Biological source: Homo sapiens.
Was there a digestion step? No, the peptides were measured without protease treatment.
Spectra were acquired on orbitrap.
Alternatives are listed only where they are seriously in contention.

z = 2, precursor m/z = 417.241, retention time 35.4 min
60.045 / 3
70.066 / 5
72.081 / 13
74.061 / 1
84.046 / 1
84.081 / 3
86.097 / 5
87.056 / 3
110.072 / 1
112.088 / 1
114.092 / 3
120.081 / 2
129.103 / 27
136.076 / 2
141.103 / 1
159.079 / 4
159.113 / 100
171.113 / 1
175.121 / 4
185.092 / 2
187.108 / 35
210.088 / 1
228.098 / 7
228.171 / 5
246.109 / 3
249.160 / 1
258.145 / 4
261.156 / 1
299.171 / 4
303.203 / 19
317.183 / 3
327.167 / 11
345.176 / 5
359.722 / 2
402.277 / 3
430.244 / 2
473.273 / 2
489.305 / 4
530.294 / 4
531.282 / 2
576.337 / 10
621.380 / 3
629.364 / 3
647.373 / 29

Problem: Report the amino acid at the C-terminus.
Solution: Valine, written V.

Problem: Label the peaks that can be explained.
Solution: 303.20 y_3; 402.28 y_4; 489.31 y_5; 576.34 y_6; 647.37 y_7; 187.11 b_2; 258.15 b_3; 345.18 b_4; 531.28 b_6; 629.36 y_7-H2O; 327.17 b_4-H2O; 60.05 a_1; 159.11 a_2; 317.18 a_4; 171.11 int(VA); 228.10 int(ASS-H2O); 228.17 int(VK); 246.11 int(ASS); 72.08 V immonium; 84.08 K-NH3 immonium

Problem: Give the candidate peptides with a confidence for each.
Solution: SVASSVKGV
Reliability: very strong, 99%

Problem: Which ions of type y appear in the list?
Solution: y3, y4, y5, y6 and y7.